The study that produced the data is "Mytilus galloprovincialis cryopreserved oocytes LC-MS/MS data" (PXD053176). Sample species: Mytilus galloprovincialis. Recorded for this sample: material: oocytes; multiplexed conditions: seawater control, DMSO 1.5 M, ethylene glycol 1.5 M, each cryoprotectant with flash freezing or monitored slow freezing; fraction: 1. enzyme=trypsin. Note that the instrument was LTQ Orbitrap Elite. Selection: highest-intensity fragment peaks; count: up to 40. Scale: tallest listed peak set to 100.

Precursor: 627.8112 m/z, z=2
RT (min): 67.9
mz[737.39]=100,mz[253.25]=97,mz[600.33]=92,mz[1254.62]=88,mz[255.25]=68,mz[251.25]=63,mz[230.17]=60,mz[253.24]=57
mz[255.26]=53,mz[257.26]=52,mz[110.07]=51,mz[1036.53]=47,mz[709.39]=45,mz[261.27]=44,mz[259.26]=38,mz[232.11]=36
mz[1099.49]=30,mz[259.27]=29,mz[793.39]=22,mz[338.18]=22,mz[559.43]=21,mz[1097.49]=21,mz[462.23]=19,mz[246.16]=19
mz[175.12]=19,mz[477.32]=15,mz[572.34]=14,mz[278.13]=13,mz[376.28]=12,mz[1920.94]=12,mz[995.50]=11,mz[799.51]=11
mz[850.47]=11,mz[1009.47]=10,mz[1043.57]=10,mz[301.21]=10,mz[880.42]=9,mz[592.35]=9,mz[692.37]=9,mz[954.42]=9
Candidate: (tmt)-AFTEDSEAR
Reliability: probable
Other contenders: none
PTMs: a TMT 6/10/11-plex tag on the N-terminus
Elemental formula: C50[13C]4H84N13[15N]O20
Intensity explained: 20%
Cleavages seen: 5 of 8
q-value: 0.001
Source protein: Vacuolar ATPase assembly integral membrane protein VMA21 homolog (MGAL_10B015589, A0A8B6DTE9)
Protein positions: 79-87
Fragment assignments:
| m/z | ion |
|---|---|
| 175.12 | y(1)+ |
| 230.17 | cleaved tag |
| 246.16 | y(2)+ |
| 301.21 | b(1)+ |
| 462.23 | y(4)+ |
| 793.39 | b(5)+ |
| 880.42 | b(6)+ |
| 954.42 | y(8)+ |
| 1009.47 | b(7)+ |
| 1254.62 | parent+ |